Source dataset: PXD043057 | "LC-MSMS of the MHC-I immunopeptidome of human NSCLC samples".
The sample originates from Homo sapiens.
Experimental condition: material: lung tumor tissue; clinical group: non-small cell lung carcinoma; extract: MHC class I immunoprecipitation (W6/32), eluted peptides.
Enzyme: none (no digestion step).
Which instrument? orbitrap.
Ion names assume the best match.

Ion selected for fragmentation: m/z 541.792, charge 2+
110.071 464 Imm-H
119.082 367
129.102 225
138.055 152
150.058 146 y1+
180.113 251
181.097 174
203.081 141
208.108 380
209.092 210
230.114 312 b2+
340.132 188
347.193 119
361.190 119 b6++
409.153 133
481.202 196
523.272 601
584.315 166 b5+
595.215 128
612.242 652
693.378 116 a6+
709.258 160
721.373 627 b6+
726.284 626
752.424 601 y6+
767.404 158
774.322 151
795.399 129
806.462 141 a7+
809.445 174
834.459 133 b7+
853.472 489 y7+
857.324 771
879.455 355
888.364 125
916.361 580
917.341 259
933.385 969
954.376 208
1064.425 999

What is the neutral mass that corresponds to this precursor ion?
1081.569 Da, calculated as (m/z − 1.00728) × 2.

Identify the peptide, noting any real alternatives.
1. TQTPRHLVM (prob. 0.99)

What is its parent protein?
T cell receptor beta variable 4-2 (TRBV4-2, A0A539), residues 24 to 32 (not unique: other genes encoding it, 1).

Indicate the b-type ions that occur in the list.
b2, b5, b6 and b7.